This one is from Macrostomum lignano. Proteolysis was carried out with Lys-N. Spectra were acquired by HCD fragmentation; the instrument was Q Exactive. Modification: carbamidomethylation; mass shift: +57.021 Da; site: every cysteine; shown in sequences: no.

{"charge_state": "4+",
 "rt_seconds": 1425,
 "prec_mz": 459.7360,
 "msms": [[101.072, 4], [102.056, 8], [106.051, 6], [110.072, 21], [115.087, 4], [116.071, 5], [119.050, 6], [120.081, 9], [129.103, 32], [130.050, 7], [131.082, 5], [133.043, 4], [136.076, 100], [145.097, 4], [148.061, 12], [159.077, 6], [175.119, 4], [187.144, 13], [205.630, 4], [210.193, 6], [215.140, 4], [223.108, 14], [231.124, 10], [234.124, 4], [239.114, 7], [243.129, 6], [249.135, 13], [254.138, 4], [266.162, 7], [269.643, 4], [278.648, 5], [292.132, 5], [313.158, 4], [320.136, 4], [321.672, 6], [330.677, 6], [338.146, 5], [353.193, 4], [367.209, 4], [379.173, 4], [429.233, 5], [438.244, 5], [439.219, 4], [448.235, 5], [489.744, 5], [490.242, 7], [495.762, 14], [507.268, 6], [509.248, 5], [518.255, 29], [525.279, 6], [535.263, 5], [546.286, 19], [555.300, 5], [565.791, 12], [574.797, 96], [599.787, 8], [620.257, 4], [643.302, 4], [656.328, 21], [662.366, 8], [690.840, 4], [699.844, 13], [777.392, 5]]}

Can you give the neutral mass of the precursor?
The m/z less the proton mass (1.00728), all multiplied by 4, is 1834.915 Da.

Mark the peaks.
- 292.132: y2 +CL
- 448.235: y3 +R
- 662.366: y5 +TL
- 777.392: y6 +D
- 495.762: y8++ +GR
- 546.286: y9++ +T
- 574.797: y10++ +G
- 656.328: y11++ +Y
- 699.844: y12++ +S
- 266.162: b2 +KH
- 367.209: b3 +T
- 438.244: b4 +A
- 525.279: b5 +S
- 565.791: y10-H2O++
- 690.840: y12-H2O++
- 249.135: b2-NH3
- 507.268: b5-H2O
- 254.138: b5-H2O++
- 131.082: int. AS-CO
- 159.077: int. AS
- 187.144: int. TL-CO
- 215.140: int. TL
- 239.114: int. HT
- 110.072: immonium H
- 133.043: immonium C(cam)
- 136.076: immonium Y

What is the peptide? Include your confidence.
{"KHTASYGTGRDTLRCL": "99%"}

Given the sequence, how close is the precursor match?
The deviation from the calculated m/z of 459.7350 is +2.2 ppm.

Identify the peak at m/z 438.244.
m/z 438.244: b4, the first 4 residues (KHTA), charge 1+.